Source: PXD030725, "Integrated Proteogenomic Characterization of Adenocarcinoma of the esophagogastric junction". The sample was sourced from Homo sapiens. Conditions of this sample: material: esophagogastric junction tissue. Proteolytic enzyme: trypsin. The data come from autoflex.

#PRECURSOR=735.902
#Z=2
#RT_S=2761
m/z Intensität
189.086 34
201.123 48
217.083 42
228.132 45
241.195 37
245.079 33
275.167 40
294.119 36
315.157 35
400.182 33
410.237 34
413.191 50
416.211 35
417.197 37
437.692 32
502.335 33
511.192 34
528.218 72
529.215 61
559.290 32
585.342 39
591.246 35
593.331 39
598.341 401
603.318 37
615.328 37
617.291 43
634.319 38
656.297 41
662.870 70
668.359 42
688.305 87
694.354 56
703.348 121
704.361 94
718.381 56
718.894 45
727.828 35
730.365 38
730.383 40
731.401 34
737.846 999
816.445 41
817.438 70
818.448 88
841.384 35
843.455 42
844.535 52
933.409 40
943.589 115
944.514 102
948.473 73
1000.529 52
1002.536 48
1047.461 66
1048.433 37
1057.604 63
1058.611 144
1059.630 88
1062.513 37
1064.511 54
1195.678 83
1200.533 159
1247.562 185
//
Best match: FQHDVQTLLLTR
Confidence: 0.90
Mods: none
Chemical formula: C66H107N19O19
Monoisotopic mass: 1469.7991 Da
Matched intensity: 20%
Backbone bonds with an ion: 5 of 11
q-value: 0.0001
Source protein: Sterile alpha motif domain-containing protein 9-like (SAMD9L, Q8IVG5)
Residues: 1031-1042
Taxon: Homo sapiens
Neutral mass: 1469.789 Da
Residues the ladder does not order: F1-Q2, Q6-L8, L9-R12
Peak labels: 413.191 b3, 502.335 y4, 511.192 b4-NH3, 528.218 b4, 598.341 y10++, 844.535 y7, 943.589 y8, 1058.611 y9, 1195.678 y10